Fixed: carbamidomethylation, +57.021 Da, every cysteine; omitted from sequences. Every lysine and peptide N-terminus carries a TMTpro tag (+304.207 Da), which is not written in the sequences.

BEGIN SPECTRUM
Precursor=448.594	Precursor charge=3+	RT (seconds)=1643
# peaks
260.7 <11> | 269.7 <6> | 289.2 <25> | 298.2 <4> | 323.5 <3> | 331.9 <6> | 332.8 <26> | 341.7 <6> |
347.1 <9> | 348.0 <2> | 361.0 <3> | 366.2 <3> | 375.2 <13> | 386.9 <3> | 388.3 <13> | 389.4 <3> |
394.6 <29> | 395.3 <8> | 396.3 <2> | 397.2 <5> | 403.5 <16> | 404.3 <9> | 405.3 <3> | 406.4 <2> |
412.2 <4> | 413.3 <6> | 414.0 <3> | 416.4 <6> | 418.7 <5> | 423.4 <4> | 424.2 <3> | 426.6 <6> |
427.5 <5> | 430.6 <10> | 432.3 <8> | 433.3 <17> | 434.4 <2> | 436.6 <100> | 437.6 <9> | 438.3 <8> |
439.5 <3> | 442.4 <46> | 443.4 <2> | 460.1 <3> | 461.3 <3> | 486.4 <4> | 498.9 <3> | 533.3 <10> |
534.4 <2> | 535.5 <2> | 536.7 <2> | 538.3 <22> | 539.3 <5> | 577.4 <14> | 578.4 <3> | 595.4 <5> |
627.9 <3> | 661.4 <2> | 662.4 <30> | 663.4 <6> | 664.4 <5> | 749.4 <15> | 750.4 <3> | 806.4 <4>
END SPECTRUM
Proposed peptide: VEESGSK 99%
Elemental formula: C45[13C]14H100N10[15N]4O20
Calculated monoisotopic mass: 1342.7589 Da
Bond coverage: 4 of 6
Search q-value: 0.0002
Residues the ladder does not order: V1-E2, S6-K7
Annotation: 538.3 y(2) | 595.4 y(3) | 341.7 y(4)^2 | 533.3 b(2) | 662.4 b(3) | 749.4 b(4) | 375.2 b(4)^2 | 806.4 b(5) | 433.3 y(1)-H2O | 577.4 y(3)-H2O | 332.8 y(4)-H2O^2 | 442.4 p-H2O^3 | 534.4 b(2)+i | 539.3 y(2)+i | 663.4 b(3)+i | 750.4 b(4)+i

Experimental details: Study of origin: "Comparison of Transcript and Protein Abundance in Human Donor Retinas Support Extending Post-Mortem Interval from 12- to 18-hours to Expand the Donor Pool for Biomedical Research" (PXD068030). Organism(s): Homo sapiens. The sample: material: retina (macular punch inferior to fovea); mixed in multiplex: post-mortem interval 12 h and 18 h, 7 donors; fraction: high pH fraction 21% acetonitrile. The protease here was trypsin. MS2 spectra: CID, acquired on Orbitrap Eclipse. Fragment m/z values are accurate only to about 0.5.